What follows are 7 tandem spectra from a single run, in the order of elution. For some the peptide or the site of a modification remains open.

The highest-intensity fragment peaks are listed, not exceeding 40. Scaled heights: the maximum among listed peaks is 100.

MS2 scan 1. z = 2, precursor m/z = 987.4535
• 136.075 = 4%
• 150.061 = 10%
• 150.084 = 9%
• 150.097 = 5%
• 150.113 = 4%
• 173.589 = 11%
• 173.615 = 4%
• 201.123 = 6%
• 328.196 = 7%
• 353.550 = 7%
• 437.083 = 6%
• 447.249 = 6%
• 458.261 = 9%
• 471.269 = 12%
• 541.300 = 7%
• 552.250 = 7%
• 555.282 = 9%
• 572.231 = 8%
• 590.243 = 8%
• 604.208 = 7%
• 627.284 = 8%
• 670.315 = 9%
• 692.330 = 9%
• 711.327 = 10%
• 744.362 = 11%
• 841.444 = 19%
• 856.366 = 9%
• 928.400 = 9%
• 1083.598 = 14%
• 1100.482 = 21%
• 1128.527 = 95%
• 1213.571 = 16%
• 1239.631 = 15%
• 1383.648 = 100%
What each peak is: 471.269 y4 | 572.231 b6-H2O | 590.243 b6 | 692.330 y14 2+ | 744.362 y7 | 1128.527 y11 | 1383.648 y14
Ranked matches:
1. ASSSEQPSAPTDASDAPAQR with an M+1 precursor (toss-up, 60%)

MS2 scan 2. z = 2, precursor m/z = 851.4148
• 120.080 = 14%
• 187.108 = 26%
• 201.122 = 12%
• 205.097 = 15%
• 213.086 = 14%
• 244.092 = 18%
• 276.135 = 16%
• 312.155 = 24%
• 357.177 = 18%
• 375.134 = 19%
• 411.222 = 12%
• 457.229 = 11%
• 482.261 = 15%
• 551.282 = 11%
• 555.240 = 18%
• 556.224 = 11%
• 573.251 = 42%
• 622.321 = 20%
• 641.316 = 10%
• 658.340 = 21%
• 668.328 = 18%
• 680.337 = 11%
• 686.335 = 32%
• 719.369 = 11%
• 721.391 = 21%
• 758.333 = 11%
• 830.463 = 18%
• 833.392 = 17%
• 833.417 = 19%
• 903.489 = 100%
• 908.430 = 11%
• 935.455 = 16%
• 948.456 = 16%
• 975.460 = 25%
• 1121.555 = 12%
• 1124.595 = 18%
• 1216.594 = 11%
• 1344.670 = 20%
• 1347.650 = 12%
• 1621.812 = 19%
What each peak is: 244.092 b3 | 357.177 b4 | 975.460 y10 | 1216.594 y13
Ranked matches:
1. ADGLEAGIAAAGEDQGTR (toss-up, 55%)

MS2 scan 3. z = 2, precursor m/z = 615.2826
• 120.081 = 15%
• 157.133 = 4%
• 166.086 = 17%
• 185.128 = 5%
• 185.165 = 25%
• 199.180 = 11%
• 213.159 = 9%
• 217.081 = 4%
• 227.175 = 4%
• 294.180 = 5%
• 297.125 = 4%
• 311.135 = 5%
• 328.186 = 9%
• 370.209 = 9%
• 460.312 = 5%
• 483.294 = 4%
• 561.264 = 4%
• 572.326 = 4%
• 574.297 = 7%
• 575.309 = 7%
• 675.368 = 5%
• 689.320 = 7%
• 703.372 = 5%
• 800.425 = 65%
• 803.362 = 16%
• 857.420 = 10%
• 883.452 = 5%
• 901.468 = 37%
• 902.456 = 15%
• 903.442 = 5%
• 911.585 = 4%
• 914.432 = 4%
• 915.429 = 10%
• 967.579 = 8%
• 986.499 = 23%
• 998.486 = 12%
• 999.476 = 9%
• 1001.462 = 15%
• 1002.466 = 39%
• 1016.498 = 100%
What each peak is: 120.081 immonium F | 166.086 y1 | 297.125 y2 | 561.264 b5 | 915.429 b9-H2O
Ranked matches:
1. LTSQMVESGMF (likely, 75%)

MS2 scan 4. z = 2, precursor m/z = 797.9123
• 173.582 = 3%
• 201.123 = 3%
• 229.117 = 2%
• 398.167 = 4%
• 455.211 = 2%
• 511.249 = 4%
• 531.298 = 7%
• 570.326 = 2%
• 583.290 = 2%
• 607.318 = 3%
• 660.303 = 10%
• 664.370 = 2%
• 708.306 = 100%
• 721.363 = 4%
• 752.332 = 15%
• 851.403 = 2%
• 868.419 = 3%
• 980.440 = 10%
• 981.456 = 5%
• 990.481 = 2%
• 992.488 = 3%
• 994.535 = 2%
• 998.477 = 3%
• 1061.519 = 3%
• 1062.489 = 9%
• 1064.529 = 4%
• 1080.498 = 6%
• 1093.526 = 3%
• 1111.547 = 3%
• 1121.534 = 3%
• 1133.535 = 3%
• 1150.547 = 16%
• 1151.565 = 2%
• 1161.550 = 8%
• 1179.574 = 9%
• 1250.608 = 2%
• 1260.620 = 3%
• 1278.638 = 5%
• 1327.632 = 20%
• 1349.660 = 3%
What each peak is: 201.123 b2 | 990.481 y9-NH3 | 1064.529 y10
Ranked matches:
1. SIVTEGYQVNDLAGK with an M+1 precursor (toss-up, 45%)

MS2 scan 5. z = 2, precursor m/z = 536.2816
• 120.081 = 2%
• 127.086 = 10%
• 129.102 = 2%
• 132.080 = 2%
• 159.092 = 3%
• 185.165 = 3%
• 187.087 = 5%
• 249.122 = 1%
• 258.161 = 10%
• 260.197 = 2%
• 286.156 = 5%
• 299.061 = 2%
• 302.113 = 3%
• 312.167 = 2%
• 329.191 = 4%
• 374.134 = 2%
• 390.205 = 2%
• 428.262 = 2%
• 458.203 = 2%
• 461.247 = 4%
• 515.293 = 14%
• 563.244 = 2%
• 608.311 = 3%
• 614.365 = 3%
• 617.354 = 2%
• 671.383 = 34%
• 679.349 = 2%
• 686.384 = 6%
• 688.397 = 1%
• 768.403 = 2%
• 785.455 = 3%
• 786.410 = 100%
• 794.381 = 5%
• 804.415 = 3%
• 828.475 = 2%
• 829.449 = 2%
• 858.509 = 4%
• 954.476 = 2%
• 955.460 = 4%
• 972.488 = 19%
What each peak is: 159.092 immonium W | 258.161 a2 | 286.156 b2 | 302.113 int WD | 312.167 y3-NH3 | 329.191 y3 | 428.262 y4 | 458.203 b4 | 515.293 y5 | 614.365 y6 | 671.383 y7 | 768.403 y8-H2O | 786.410 y8 | 954.476 y9-H2O | 955.460 y9-NH3 | 972.488 y9
Ranked matches:
1. VWDGVSVGPR (near certain, 99%)

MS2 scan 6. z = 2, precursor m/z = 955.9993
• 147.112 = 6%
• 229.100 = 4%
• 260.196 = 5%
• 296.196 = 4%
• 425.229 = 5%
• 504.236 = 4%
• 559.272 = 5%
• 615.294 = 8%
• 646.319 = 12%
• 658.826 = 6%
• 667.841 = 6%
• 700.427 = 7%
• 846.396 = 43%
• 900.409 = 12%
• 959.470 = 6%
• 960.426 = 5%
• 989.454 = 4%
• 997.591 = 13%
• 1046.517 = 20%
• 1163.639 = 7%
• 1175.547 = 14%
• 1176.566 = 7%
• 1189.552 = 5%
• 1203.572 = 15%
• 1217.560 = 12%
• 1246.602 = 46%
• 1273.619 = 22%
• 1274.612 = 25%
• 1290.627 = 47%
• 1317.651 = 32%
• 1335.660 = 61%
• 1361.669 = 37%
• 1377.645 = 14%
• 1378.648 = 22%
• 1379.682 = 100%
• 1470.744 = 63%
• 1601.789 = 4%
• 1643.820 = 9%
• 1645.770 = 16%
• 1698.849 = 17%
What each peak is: 296.196 int PVV | 846.396 y8 | 959.470 y9 | 1046.517 y10 | 1175.547 y11 | 1274.612 y12 | 1470.744 y14 | 1601.789 y15 | 1698.849 y16
Ranked matches:
1. LVPMPVVESLPTESAEGR (very likely, 90%)

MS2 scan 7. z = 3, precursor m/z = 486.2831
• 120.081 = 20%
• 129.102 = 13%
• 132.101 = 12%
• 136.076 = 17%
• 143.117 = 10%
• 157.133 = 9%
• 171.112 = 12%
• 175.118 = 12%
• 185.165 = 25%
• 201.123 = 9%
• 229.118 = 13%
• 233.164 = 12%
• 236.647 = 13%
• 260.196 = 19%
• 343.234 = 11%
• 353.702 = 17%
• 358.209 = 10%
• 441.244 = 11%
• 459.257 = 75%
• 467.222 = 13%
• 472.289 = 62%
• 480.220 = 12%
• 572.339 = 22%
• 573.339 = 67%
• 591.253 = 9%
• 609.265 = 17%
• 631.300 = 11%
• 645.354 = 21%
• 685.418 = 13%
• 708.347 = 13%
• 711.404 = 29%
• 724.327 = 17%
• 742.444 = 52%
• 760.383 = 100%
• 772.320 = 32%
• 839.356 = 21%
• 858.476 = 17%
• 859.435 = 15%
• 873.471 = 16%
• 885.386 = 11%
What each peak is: 129.102 y1-H2O | 441.244 y5-H2O | 459.257 y5 | 572.339 y6 | 685.418 y7 | 742.444 y8
Ranked matches:
1. STTAAAVIGLLPGTGK (very likely, 90%)

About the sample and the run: Taxonomy: Schaalia odontolytica. Recorded for this sample: material: cell wall; medium: brain heart infusion (BHI) broth; time: 24 h growth; extract: mutanolysin-released cell wall proteins. Protease for the digest: trypsin. These spectra were measured on Orbitrap Fusion.